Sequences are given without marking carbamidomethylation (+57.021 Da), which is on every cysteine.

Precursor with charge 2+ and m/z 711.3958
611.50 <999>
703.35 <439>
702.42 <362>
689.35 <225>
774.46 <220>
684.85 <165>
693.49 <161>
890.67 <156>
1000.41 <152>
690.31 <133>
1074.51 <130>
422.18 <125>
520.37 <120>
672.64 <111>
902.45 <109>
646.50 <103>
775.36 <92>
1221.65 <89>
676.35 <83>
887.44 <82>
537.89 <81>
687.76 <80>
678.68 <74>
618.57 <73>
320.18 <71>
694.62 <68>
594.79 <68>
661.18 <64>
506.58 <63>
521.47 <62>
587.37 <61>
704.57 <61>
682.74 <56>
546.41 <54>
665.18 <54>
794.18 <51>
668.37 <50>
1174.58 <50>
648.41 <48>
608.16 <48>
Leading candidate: TVFGDKAPAISSTK
Probability: 99%
Alternatives: none close
Modifications: none
Calculated mass: 1420.7562 Da
Precursor error: +14.7 ppm
Backbone bonds with an ion: 8 of 13
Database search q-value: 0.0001
Assigned peaks: 320.18 a3 | 422.18 y4 | 520.37 b5 | 537.89 y11^2 | 611.50 y12^2 | 648.41 b6 | 702.42 precursor-18^2 | 703.35 y7 | 774.46 y8 | 775.36 y8 13C | 887.44 b9 | 902.45 y9 | 1000.41 b10 | 1074.51 y11 | 1174.58 b12 | 1221.65 y12

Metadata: Sample details: organism: Azotobacter chroococcum; strain: NCIMB 8003; material: cells. Digest: trypsin. Acquisition details: instrument Orbitrap Fusion, fragmentation CID. Fragments were measured at unit resolution, so match them within 0.5 m/z.